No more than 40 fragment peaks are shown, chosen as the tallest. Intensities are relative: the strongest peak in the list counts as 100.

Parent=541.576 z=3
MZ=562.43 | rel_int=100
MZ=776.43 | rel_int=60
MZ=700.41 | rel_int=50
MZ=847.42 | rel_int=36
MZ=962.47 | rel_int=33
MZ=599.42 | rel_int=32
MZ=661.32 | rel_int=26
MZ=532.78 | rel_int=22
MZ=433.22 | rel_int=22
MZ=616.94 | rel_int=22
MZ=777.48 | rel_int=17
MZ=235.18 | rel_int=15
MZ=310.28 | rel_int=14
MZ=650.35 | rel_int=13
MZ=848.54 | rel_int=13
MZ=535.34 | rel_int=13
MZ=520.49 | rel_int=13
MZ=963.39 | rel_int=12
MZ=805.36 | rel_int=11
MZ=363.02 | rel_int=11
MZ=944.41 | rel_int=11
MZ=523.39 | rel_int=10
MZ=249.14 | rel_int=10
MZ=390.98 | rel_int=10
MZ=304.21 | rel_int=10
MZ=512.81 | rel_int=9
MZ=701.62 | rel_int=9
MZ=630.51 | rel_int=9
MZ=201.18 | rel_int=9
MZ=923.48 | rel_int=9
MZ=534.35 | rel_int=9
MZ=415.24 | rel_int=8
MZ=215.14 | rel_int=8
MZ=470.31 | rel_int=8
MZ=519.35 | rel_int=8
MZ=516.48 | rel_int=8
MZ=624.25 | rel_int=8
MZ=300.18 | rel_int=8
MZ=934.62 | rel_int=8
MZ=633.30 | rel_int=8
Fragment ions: 310.28 is y2 +YK, 599.42 is y4 +C[+57.0215]E, 300.18 is y4^2+, 700.41 is y5 +T, 847.42 is y6 +F, 962.47 is y7 +D, 304.21 is b2 +RF, 433.22 is b3 +E, 562.43 is b4 +E, 661.32 is b5 +V, 776.43 is b6 +D, 923.48 is b7 +F, 512.81 is b8^2+ +T, 944.41 is y7-18, 534.35 is a4, 633.30 is a5, 415.24 is b3-18 or y6-18^2+, 777.48 is b6 iso1, 848.54 is y6 iso1, 963.39 is y7 iso1
Sequence: RFEEVDFTC[+57.0215]EYK
Confidence in the match: confident, 99%
Monoisotopic mass: 1621.7083 Da | Explained intensity: 68% | Bonds covered: 8 of 11 | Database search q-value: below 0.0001 | Source protein: DNA ligase 1 (Lig1, P37913) | Residues: 555-566 | Organism: Mus musculus | Neutral mass: 1621.706 Da | Order taken from the database: R1-F2, C9-E10, Y11-K12

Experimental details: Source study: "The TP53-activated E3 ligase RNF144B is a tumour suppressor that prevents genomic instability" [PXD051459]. The biological source of the sample is Mus musculus. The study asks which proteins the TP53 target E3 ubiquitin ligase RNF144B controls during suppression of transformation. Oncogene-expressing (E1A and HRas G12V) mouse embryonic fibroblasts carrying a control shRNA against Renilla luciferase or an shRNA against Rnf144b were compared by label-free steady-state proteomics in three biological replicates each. Sample conditions: material: oncogene-expressing (E1A, HRas G12V) mouse embryonic fibroblasts; genotype: Rnf144b knockdown (shRNA); medium: DMEM with 10% FBS. Proteolysis was carried out with trypsin. Setup: Orbitrap Eclipse, HCD. The fragment scans are low resolution (about ±0.5 m/z).